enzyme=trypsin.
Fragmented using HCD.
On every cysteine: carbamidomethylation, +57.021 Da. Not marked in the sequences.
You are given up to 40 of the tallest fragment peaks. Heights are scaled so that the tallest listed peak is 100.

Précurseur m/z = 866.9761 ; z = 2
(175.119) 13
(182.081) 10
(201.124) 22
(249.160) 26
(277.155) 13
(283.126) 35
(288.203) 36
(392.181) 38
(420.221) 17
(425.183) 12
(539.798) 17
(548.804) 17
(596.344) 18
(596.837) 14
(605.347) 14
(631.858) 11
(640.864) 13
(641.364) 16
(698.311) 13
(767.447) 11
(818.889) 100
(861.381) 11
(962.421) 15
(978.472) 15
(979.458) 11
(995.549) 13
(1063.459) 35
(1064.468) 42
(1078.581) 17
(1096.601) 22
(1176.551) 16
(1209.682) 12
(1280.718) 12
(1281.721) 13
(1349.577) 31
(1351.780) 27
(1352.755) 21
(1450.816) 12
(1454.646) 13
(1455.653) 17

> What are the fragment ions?
y1 (182.081); y2 (283.126); b7 (767.447); b9 (995.549); b10 (1096.601); b10^2 (548.804); b11 (1209.682); b11^2 (605.347); b12 (1280.718); b12^2 (640.864); b13 (1351.780); b14 (1450.816); b10-18 (1078.581); b10-18^2 (539.798); b11-18^2 (596.344); b11-17^2 (596.837); b12-18^2 (631.858); b12^2 iso1 (641.364); b12 iso1 (1281.721)

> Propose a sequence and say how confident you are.
KPTIVNNVETLAAVTY [0.99]

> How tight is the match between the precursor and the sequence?
Theory gives m/z 866.9776; the error is then -1.8 ppm.

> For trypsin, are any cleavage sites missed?
None.

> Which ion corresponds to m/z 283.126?
It is y2 at m/z 283.126: the last 2 residues (TY), charge 1+.

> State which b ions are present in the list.
b7, b9, b10, b11, b12, b13 and b14.